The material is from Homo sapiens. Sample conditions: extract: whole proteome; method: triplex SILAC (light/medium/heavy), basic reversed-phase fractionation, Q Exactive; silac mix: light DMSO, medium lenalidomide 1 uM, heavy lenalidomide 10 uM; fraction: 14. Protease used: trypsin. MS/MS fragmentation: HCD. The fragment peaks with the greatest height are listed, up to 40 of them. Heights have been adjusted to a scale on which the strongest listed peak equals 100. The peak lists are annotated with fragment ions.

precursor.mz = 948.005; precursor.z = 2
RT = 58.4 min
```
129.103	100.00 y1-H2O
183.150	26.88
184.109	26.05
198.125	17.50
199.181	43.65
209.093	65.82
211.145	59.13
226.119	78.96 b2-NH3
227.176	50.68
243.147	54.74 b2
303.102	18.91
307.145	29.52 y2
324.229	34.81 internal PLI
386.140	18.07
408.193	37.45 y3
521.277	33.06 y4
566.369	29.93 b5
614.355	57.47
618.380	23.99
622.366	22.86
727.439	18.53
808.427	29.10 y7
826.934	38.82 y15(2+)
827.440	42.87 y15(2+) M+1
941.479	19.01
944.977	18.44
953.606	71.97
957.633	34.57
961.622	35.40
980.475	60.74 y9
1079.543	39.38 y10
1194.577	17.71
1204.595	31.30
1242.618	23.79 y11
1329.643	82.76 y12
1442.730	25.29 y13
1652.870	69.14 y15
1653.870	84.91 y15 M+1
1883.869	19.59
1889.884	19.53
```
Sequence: NKPLISYVGDSTVLTC(cam)K (prob. 0.99)
Molecular formula: C83H139N21O27S | Calculated monoisotopic mass: 1893.9870 Da | Share of listed intensity explained: 56% | Protein: Embigin (EMB, Q6PCB8) | Position in protein: 165-181 | Organism: Homo sapiens | Neutral mass: 1893.995 Da